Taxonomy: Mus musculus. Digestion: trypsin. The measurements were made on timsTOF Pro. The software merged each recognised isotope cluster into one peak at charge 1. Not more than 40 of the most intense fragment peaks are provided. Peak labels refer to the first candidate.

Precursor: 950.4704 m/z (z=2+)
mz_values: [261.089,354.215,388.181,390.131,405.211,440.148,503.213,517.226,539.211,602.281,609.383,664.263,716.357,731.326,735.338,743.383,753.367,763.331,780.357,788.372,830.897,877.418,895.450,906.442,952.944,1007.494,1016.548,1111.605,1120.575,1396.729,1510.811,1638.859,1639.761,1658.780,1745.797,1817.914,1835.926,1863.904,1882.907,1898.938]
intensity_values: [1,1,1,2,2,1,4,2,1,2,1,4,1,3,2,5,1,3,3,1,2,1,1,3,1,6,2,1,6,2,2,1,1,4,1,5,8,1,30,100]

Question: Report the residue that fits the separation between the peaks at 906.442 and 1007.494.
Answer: The observed gap, 101.052, agrees with the residue mass of threonine (T), 101.048.

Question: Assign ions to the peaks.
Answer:
* 743.383 = y6+
* 906.442 = y7+
* 1007.494 = y8+
* 1120.575 = y9+
* 1658.780 = y13+
* 405.211 = b3+
* 780.357 = b6+
* 877.418 = b14++
* 354.215 = y3-H2O+
* 388.181 = b3-NH3+
* 517.226 = b4-NH3+
* 664.263 = b5-NH3+
* 716.357 = b6-CH4SO+
* 763.331 = b6-NH3+
* 1639.761 = b13-NH3+

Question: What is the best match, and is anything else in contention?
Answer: QLYEM[Oxidation]VLTYSFHQPK, very high